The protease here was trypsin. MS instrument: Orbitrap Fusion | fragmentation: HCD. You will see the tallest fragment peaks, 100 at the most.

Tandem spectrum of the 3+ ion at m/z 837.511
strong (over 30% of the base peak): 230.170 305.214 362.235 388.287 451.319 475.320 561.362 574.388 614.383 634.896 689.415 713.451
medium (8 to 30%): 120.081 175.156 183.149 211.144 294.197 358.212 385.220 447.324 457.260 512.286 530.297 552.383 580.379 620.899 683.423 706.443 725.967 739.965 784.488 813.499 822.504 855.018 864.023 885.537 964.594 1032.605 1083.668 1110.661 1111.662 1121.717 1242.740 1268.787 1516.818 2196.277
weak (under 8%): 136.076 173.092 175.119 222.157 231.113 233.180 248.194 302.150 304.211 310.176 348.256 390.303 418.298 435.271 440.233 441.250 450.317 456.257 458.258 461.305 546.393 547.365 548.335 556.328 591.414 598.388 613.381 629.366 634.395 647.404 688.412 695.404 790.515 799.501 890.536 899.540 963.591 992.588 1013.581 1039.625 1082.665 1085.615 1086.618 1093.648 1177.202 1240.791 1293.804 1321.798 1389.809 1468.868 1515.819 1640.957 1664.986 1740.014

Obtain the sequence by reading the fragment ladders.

Precursor at m/z 837.511 and 3+, hence neutral mass 2509.511 Da.

Start at 19.018 (water plus a proton) and follow the y series from the C-terminus:
y1 451.319: +432.301 = K(+304.21)
y2 614.383: +163.064 = Y
y3 713.451: +99.068 = V
y4 784.488: +71.037 = A
y5 885.537: +101.049 = T
y6 1032.605: +147.068 = F
y8 1242.740: +210.135 = possibly L/I + P
y9 1389.809: +147.069 = F
Step from the final y ion to the whole peptide (MH+): 1120.71 = an open gap

For the b series, read from the N-terminus and start from a proton (1.007):
b1 362.235: +361.228 = G with the terminal +304.21
b2 475.320: +113.085 = L/I
b3 574.388: +99.068 = V
b4 689.415: +115.027 = D
b5 1121.717: +432.302 = K(+304.21)
b6 1268.787: +147.070 = F

Partial sequence: [+304.2071]-GLVDK[+304.2071]F<210.135>FTAVYK[+304.2071]. Read L as L or I.

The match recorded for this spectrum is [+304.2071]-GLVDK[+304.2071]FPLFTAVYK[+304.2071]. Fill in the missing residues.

The gap of 210.135 is PL, calculated 210.137.
Whole peptide: calculated 2509.513 Da, measured 2509.511.

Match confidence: 0.99
Annotation:
m/z 120.081: immonium F
m/z 136.076: immonium Y
m/z 173.092: int(TA)
m/z 183.149: int(PL-CO)
m/z 211.144: int(PL)
m/z 305.214: tag ion
m/z 358.212: int(FPL)
m/z 362.235: b(1)
m/z 447.324: a(2)
m/z 451.319: y(1)
m/z 475.320: b(2)
m/z 530.297: int(PLFTA)
m/z 546.393: a(3)
m/z 548.335: int(DK[+304.2071])
m/z 552.383: int(K[+304.2071]F-CO)
m/z 561.362: b(5)(2+)
m/z 574.388: b(3)
m/z 580.379: int(K[+304.2071]F)
m/z 614.383: y(2)
m/z 629.366: int(PLFTAV)
m/z 634.896: b(6)(2+)
m/z 647.404: int(VDK[+304.2071])
m/z 683.423: b(7)(2+)
m/z 689.415: b(4)
m/z 695.404: y(9)(2+)
m/z 713.451: y(3)
m/z 739.965: b(8)(2+)
m/z 784.488: y(4)
m/z 790.515: int(K[+304.2071]FPL)
m/z 813.499: b(9)(2+)
m/z 855.018: b(10)-H2O(2+)
m/z 864.023: b(10)(2+)
m/z 885.537: y(5)
m/z 890.536: b(11)-H2O(2+)
m/z 899.540: b(11)(2+)
m/z 1032.605: y(6)
m/z 1121.717: b(5)
m/z 1240.791: a(6)
m/z 1242.740: y(8)
m/z 1268.787: b(6)
m/z 1389.809: y(9)